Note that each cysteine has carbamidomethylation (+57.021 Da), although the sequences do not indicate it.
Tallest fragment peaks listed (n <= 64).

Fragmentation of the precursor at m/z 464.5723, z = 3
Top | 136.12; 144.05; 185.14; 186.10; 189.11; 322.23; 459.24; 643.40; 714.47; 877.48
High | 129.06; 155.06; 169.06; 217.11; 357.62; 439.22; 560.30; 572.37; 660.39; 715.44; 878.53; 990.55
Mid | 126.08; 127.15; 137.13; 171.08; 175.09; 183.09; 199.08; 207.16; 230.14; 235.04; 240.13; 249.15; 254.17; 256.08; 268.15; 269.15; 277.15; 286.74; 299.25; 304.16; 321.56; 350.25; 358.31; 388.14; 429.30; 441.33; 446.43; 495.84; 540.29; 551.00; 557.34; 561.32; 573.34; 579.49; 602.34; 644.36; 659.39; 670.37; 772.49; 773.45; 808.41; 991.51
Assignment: DTGQLYAALHHR[+10.0083], firm
Elemental formula: C54[13C]6H92N16[15N]4O18
Calculated mass: 1390.6981 Da
Matched intensity: 53%
Bonds covered: 10 of 11
Source protein: Ran-binding protein 3 (RANBP3, Q9H6Z4)
Position in protein: 496-507
Protein's organism: Homo sapiens
Precursor neutral mass: 1390.695 Da
Residues the ladder does not order: D1-T2
Annotation:
| m/z | ion |
|---|---|
| 136.12 | Imm-Y |
| 185.14 | y1 |
| 189.11 | a2 |
| 199.08 | b2-H2O |
| 217.11 | b2 |
| 230.14 | y3²⁺ |
| 256.08 | b3-H2O |
| 286.74 | y4²⁺ |
| 304.16 | y2-H2O |
| 322.23 | y2 |
| 439.22 | y7²⁺ |
| 459.24 | y3 |
| 495.84 | y8²⁺ |
| 560.30 | y9²⁺ |
| 572.37 | y4 |
| 573.34 | y4 iso1 |
| 643.40 | y5 |
| 644.36 | y5 iso1 |
| 714.47 | y6 |
| 715.44 | y6 iso1 |
| 877.48 | y7 |
| 878.53 | y7 iso1 |
| 990.55 | y8 |
| 991.51 | y8 iso1 |

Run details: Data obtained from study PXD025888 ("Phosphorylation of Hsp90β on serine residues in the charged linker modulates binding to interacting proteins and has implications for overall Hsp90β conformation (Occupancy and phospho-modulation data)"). In terms of species, the sample is from Homo sapiens. Data were collected on Orbitrap Fusion. Fragment masses are of low resolution, good to about 0.5 m/z.